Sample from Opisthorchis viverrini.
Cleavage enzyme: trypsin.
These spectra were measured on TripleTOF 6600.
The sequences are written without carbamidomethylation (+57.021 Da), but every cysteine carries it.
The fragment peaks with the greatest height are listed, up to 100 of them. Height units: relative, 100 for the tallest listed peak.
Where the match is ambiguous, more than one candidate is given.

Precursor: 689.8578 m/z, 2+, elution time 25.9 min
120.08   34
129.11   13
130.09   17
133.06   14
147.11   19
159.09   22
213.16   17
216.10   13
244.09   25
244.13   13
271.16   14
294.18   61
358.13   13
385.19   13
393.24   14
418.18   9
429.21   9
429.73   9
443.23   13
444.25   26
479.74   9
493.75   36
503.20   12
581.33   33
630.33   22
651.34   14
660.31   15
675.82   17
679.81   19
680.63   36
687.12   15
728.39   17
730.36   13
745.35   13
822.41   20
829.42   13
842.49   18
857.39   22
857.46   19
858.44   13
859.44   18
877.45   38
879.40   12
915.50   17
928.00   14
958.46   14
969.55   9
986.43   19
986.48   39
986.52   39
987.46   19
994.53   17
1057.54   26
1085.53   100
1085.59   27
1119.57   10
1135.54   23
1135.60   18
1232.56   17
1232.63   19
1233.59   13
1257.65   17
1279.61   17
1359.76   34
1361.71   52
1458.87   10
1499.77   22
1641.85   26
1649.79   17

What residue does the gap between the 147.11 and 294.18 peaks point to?
Delta = 147.07; match: phenylalanine (F) (residue mass 147.07).

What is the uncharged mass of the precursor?
A neutral mass of 1377.701 Da follows from (m/z − 1.00728) × 2.

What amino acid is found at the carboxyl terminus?
Lysine, symbol K.

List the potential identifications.
NRNPVFEEVFK
Probability correct: 0.98

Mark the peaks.
120.08 F immonium
130.09 y1-NH3
147.11 y1
294.18 y2
385.19 b3
393.24 y3
493.75 b8²⁺
581.33 b5
651.34 y5
728.39 b6
986.48 b8
994.53 y8
1057.54 a9
1085.53 b9
1232.63 b10

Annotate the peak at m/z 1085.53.
m/z 1085.53 corresponds to b9, i.e. the first 9 residues (NRNPVFEEV), charge 1+.

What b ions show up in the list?
b3, b5, b6, b8, b9 and b10.

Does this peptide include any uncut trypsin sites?
1 (after R2).